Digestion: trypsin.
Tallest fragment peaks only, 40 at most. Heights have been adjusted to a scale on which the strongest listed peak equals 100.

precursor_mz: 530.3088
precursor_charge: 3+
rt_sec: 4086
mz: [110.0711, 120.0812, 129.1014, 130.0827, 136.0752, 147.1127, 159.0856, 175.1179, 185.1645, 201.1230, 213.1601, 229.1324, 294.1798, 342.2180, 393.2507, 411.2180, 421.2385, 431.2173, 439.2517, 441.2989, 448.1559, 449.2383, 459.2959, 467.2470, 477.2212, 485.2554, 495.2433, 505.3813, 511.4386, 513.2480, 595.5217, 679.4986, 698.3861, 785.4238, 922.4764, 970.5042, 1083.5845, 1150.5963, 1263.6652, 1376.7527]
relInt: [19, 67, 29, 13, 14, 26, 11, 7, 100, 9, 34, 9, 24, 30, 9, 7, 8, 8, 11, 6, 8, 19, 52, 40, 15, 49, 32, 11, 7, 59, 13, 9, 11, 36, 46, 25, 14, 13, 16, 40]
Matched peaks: y_1 +K = 147.1127, y_2 +F = 294.1798, y_6 = 698.3861, y_7 +S = 785.4238, y_8 +H = 922.4764, y_10 +DL = 1150.5963, y_11 +L = 1263.6652, y_12 +L = 1376.7527, b_2 +LV = 213.1601, y_1-H2O = 129.1014, a_2 = 185.1645, immonium H = 110.0711, immonium F = 120.0812
Candidate peptides:
* LVLLDLHSSGFIFK - almost certain
Modifications: none
Formula: C77H121N17O19
Calculated mass: 1587.9025 Da
Precursor error: +1.3 ppm
Explained intensity: 48%
Cleavages seen: 8 of 13
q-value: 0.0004
Measured neutral mass: 1587.905 Da
Stretches of unproven order: L1-V2, D5-L6, S9-I12